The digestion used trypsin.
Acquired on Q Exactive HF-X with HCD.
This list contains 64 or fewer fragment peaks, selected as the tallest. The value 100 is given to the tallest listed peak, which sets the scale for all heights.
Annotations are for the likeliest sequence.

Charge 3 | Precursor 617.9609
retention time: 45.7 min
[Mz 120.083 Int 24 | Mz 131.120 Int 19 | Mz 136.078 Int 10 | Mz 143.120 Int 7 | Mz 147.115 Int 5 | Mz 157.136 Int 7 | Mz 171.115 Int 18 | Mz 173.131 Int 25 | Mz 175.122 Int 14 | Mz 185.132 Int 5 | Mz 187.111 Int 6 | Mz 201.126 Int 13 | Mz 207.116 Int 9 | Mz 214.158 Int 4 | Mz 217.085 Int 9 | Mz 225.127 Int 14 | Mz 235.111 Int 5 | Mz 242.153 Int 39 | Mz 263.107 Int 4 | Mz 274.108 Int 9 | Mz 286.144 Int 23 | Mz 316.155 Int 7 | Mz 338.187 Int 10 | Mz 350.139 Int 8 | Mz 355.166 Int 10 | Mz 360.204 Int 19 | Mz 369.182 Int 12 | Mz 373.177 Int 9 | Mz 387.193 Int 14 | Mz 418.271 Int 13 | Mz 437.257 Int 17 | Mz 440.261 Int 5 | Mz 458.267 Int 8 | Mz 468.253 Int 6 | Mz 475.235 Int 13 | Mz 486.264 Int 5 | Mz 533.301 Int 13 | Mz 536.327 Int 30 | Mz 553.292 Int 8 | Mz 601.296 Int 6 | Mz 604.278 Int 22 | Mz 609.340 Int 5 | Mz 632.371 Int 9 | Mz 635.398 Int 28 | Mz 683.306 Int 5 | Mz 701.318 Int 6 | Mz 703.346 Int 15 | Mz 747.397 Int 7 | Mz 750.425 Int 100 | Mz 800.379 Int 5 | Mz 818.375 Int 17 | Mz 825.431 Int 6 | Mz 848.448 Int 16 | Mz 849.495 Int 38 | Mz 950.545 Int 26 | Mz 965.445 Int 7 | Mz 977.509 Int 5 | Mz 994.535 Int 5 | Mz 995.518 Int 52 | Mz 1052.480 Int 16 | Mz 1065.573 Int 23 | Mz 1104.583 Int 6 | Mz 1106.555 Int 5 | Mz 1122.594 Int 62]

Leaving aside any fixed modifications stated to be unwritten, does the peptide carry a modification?
Modifications to report: none.

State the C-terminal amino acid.
That is arginine (R).

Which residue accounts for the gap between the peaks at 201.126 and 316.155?
Peak-to-peak difference 115.029; matches aspartate (D), residue mass 115.027.

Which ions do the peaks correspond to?
F immonium at 120.083, a2 at 173.131, y1 at 175.122, b2 at 201.126, b3 at 316.155, SFD internal at 350.139, y3 at 360.204, y4 at 475.235, y5 at 604.278, b7-H2O at 683.306, b7 at 701.318, y6 at 703.346, y7 at 818.375, y8 at 965.445, y9 at 1052.480

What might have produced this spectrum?
SLDEGQAVSFDVEDGQR 0.98
Probable second peptide in the scan: IGDTVDVVVYR, charge 2, m/z 618.34; its peaks: b2 at 171.115, b3 at 286.144, y2 at 338.187, b4 at 387.193, y3 at 437.257, b5 at 486.264, y4 at 536.327, y5 at 635.398, y6 at 750.425, y7 at 849.495, y8 at 950.545, y9 at 1065.573, y10 at 1122.594